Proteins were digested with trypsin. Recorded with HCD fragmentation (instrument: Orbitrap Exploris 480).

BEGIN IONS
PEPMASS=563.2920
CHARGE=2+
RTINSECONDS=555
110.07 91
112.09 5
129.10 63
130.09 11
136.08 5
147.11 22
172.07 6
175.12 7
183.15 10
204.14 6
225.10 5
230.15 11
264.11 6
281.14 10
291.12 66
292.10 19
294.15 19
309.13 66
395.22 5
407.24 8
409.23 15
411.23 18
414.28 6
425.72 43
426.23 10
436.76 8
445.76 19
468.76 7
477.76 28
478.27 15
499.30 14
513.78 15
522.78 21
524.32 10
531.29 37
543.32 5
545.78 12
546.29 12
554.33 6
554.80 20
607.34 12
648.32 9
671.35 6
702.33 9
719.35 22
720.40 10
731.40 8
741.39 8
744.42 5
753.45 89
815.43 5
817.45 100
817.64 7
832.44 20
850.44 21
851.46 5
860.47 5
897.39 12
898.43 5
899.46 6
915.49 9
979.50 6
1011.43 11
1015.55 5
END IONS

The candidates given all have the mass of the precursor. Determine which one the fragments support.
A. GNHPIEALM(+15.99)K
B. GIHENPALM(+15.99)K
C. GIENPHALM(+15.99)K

Answer: A (GNHPIEALM(+15.99)K). In terms of matched b and y ions, the counts are 12 for A, 6 for B and 6 for C.

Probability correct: 0.99
Fragment annotation:
imm(H)	110.07
y(1)-H2O	129.10
y(1)-NH3	130.09
y(1)	147.11
b(2)	172.07
y(2)-CH4SO	230.15
a(3)	281.14
b(3)-H2O	291.12
b(3)-NH3	292.10
y(2)	294.15
b(3)	309.13
y(3)	407.24
y(7)++	409.23
internal-PIEA	411.23
y(8)-CH4SO++	445.76
y(8)-H2O++	468.76
y(8)++	477.76
y(4)	478.27
parent-CH4SO++	531.29
y(5)-CH4SO	543.32
b(6)	648.32
b(7)-NH3	702.33
b(7)	719.35
y(6)	720.40
y(7)-CH4SO	753.45
y(7)	817.45
b(8)	832.44